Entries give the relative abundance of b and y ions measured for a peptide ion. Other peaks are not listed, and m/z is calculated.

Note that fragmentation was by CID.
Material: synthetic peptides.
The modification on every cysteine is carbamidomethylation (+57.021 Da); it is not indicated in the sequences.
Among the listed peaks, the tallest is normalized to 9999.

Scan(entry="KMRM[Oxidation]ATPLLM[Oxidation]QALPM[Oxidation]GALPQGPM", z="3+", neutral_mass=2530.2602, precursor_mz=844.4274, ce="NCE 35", peakList=[(247.111,1105,"y2"),(282.143,102,"b4^2"),(304.133,1110,"y3"),(416.244,93,"b3"),(432.191,563,"y4"),(473.254,468,"b8^2"),(529.244,6039,"y5"),(563.279,380,"b4"),(634.316,829,"b5"),(642.328,2007,"y6"),(667.343,1422,"b11^2"),(702.862,1700,"b12^2"),(713.365,3183,"y7"),(735.364,699,"b6"),(759.404,6655,"b13^2"),(770.387,2749,"y8"),(807.930,2459,"b14^2"),(832.417,1924,"b7"),(881.448,284,"b15^2"),(917.422,534,"y9"),(945.477,1921,"b17^2"),(945.501,1921,"b8"),(1002.019,9999,"b18^2"),(1014.475,5366,"y10"),(1050.545,947,"b19^2"),(1058.585,458,"b9"),(1114.575,4755,"b20^2"),(1127.559,1666,"y11"),(1136.570,511,"y21^2"),(1143.085,9506,"b21^2"),(1191.612,655,"b22^2"),(1198.596,449,"y12"),(1205.620,112,"b10"),(1326.654,436,"y13")])

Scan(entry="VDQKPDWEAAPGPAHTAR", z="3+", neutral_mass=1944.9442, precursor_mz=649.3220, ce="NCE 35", peakList=[(215.103,220,"b2"),(246.156,129,"y2"),(278.154,132,"y5^2"),(326.680,882,"y6^2"),(342.172,71,"b6^2"),(343.161,478,"b3"),(347.204,316,"y3"),(355.191,702,"y7^2"),(403.717,9999,"y8^2"),(435.211,251,"b7^2"),(439.236,1269,"y9^2"),(471.256,489,"b4"),(474.754,536,"y10^2"),(484.263,884,"y4"),(499.733,473,"b8^2"),(535.251,2315,"b9^2"),(539.275,348,"y11^2"),(555.300,463,"y5"),(568.309,423,"b5"),(570.770,1432,"b10^2"),(619.296,689,"b11^2"),(632.315,3833,"y12^2"),(652.353,284,"y6"),(683.336,394,"b6"),(696.333,112,"b13^2"),(709.374,1575,"y7"),(731.852,199,"b14^2"),(738.355,3217,"y14^2"),(800.381,222,"b15^2"),(802.402,992,"y15^2"),(806.427,9550,"y8"),(866.432,524,"y16^2"),(869.415,248,"b7"),(877.464,740,"y9"),(886.424,380,"b17^2"),(923.945,543,"y17^2"),(948.501,328,"y10"),(998.458,558,"b8"),(1069.495,635,"b9"),(1077.544,50,"y11"),(1140.532,3401,"b10"),(1294.606,58,"b12")])

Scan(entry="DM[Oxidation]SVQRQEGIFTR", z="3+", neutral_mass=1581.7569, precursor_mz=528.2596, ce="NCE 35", peakList=[(175.119,110,"y1"),(212.121,37,"y3^2"),(263.070,1221,"b2"),(276.167,145,"y2"),(297.174,31,"y5^2"),(350.102,385,"b3"),(361.695,41,"y6^2"),(367.169,367,"b6^2"),(423.235,2071,"y3"),(425.725,277,"y7^2"),(431.198,1803,"b7^2"),(449.170,370,"b4"),(495.719,2590,"b8^2"),(503.775,1176,"y8^2"),(524.230,6,"b9^2"),(536.319,424,"y4"),(567.804,2402,"y9^2"),(577.229,245,"b5"),(580.772,638,"b10^2"),(593.341,2654,"y5"),(617.339,1525,"y10^2"),(654.306,193,"b11^2"),(660.855,9999,"y11^2"),(722.383,645,"y6"),(733.330,180,"b6"),(734.372,152,"y12^2"),(850.442,209,"y7"),(861.388,93,"b7"),(990.431,15,"b8"),(1006.543,2,"y8"),(1047.452,63,"b9")])

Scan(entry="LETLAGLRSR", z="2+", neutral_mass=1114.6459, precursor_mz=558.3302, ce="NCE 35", peakList=[(175.119,288,"y1"),(243.134,1128,"b2"),(262.151,448,"y2"),(294.682,180,"y5^2"),(330.201,322,"y6^2"),(344.182,1022,"b3"),(386.743,623,"y7^2"),(418.252,263,"y3"),(437.267,9999,"y8^2"),(457.266,134,"b4"),(471.274,95,"b9^2"),(501.788,753,"y9^2"),(528.303,689,"b5"),(531.336,330,"y4"),(585.324,45,"b6"),(588.358,1052,"y5"),(659.395,1188,"y6"),(698.408,56,"b7"),(772.479,305,"y7"),(854.509,619,"b8"),(873.526,475,"y8"),(941.541,677,"b9"),(1002.569,28,"y9")])

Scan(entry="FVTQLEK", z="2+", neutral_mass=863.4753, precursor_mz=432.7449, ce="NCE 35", peakList=[(147.113,152,"y1"),(247.144,2368,"b2"),(259.153,12,"y4^2"),(276.155,163,"y2"),(309.676,44,"y5^2"),(348.192,153,"b3"),(359.211,20,"y6^2"),(389.239,158,"y3"),(476.250,47,"b4"),(517.298,234,"y4"),(589.334,121,"b5"),(618.346,9999,"y5"),(717.414,359,"y6"),(718.377,387,"b6")])

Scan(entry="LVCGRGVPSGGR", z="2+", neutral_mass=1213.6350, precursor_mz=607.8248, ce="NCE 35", peakList=[(175.119,312,"y1"),(213.160,476,"b2"),(232.140,225,"y2"),(289.162,529,"y3"),(315.172,101,"y7^2"),(322.171,99,"b6^2"),(373.190,718,"b3"),(376.194,380,"y4"),(393.222,231,"y8^2"),(420.231,207,"b8^2"),(421.733,1618,"y9^2"),(430.212,176,"b4"),(473.247,9999,"y5"),(492.258,167,"b10^2"),(501.749,1150,"y10^2"),(520.769,447,"b11^2"),(551.283,1091,"y11^2"),(572.315,1692,"y6"),(586.313,3689,"b5"),(629.337,6835,"y7"),(643.334,720,"b6"),(742.403,7387,"b7"),(785.438,140,"y8"),(839.456,244,"b8"),(842.459,247,"y9"),(926.488,734,"b9"),(983.509,490,"b10"),(1002.490,174,"y10"),(1040.531,2231,"b11"),(1101.558,30,"y11")])

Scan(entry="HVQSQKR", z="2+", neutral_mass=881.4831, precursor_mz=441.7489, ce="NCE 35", peakList=[(175.119,1294,"y1"),(237.135,3881,"b2"),(303.214,220,"y2"),(323.685,95,"y5^2"),(354.693,109,"b6^2"),(365.193,345,"b3"),(373.219,1428,"y6^2"),(431.272,353,"y3"),(452.225,118,"b4"),(518.305,1363,"y4"),(580.284,361,"b5"),(646.363,9999,"y5"),(708.379,1442,"b6"),(745.432,2074,"y6")])

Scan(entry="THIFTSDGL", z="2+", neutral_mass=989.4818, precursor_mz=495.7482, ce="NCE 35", peakList=[(189.123,3142,"y2"),(239.114,1772,"b2"),(250.137,9,"b4^2"),(304.150,2722,"y3"),(344.177,140,"b6^2"),(352.198,4394,"b3"),(391.182,3549,"y4"),(401.690,339,"b7^2"),(430.201,5268,"b8^2"),(445.224,282,"y8^2"),(492.230,5,"y5"),(499.266,702,"b4"),(600.314,7729,"b5"),(639.298,1219,"y6"),(687.346,3130,"b6"),(752.383,850,"y7"),(802.373,6952,"b7"),(859.394,9999,"b8")])

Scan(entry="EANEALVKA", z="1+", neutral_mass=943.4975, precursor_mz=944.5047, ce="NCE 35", peakList=[(315.130,2641,"b3"),(317.218,305,"y3"),(430.302,1660,"y4"),(444.173,629,"b4"),(501.340,2391,"y5"),(515.210,2517,"b5"),(628.294,9154,"b6"),(630.382,889,"y6"),(727.362,9999,"b7"),(744.425,1022,"y7"),(815.462,1000,"y8"),(855.457,2024,"b8")])

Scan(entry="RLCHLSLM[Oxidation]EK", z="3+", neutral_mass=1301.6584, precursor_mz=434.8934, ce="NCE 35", peakList=[(147.113,433,"y1"),(215.615,59,"b3^2"),(270.192,5019,"b2"),(276.155,289,"y2"),(284.145,5175,"b4^2"),(312.157,47,"y5^2"),(340.687,4602,"b5^2"),(368.699,1346,"y6^2"),(384.203,2361,"b6^2"),(423.191,2084,"y3"),(430.223,605,"b3"),(437.229,22,"y7^2"),(440.745,256,"b7^2"),(514.262,1516,"b8^2"),(517.244,49,"y8^2"),(536.275,1758,"y4"),(567.282,9423,"b4"),(573.786,148,"y9^2"),(578.784,2375,"b9^2"),(623.307,9999,"y5"),(680.366,262,"b5"),(736.391,2124,"y6"),(767.398,122,"b6"),(873.450,55,"y7"),(880.482,200,"b7"),(1027.518,8,"b8"),(1033.480,19,"y8")])